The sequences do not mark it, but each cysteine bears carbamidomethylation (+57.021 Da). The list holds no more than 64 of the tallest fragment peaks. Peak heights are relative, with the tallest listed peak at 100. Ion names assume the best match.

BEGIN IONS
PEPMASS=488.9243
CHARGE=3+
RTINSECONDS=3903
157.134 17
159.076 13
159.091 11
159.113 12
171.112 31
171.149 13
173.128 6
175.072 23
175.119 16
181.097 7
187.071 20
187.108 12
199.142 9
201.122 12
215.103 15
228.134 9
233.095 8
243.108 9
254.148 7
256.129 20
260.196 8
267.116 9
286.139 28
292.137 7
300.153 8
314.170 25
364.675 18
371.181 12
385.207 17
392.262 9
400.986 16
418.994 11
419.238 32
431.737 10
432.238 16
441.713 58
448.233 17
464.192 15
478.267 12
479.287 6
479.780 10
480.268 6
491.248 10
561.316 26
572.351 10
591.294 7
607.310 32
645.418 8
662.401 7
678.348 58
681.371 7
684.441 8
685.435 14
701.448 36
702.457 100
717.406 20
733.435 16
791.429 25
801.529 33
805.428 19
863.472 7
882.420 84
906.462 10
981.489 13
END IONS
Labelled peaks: 175.119: y1 +R, 419.238: y3 +PF, 591.294: y5 +GD, 364.675: y6^2 +H, 882.420: y8 +PG, 441.713: y8^2, 981.489: y9 +V, 491.248: y9^2, 171.112: b2 +VA, 286.139: b3 +D, 385.207: b4 +V, 254.148: internal VPG, 314.170: internal DVV
Peptide: VADVVVPGHGDPFR (99%)
PTMs: none
Calculated mass: 1463.7521 Da
Mass error: -0.7 ppm
From protein: Metallo-beta-lactamase domain-containing protein 1 (Mblac1, A0A3L7HNA9)
Position in protein: 230-243
Taxon: Cricetulus griseus
Neutral mass: 1463.751 Da

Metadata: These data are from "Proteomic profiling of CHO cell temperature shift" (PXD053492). Organism: Cricetulus griseus. The proteins had been digested by trypsin. These are HCD spectra acquired on Orbitrap Eclipse.